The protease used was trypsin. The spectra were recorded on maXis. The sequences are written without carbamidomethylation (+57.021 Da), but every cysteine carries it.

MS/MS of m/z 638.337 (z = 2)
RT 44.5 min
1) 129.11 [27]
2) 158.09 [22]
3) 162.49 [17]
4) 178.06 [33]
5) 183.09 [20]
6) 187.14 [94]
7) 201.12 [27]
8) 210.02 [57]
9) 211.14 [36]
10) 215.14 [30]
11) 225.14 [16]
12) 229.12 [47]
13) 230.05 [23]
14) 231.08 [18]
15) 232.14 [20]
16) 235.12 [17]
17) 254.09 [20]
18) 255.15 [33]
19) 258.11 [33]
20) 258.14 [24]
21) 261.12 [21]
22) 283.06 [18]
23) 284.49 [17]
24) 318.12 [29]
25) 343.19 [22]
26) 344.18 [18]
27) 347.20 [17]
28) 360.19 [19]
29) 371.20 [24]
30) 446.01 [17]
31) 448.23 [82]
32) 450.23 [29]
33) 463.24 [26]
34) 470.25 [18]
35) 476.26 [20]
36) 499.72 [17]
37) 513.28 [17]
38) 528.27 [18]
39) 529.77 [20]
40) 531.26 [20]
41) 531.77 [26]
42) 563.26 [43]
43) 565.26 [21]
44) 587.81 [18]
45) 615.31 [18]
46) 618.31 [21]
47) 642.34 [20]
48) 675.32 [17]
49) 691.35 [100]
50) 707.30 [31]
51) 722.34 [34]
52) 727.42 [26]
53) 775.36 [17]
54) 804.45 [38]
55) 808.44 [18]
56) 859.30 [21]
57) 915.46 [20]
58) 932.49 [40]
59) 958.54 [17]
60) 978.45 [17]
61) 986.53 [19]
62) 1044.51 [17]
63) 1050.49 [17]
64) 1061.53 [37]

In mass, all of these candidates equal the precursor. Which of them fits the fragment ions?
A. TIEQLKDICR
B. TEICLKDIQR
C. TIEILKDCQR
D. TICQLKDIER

A

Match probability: 0.99
Interpreted peaks: {"y5": 691.35, "a2": 187.14, "y3": 448.23, "y4": 563.26, "y7": 932.49, "y6": 804.45, "y8": 1061.53, "b2": 215.14, "y2-NH3": 318.12, "y1-NH3": 158.09, "y7-NH3": 915.46, "y8^2": 531.26, "y9^2": 587.81, "b3": 344.18, "y8-NH3": 1044.51}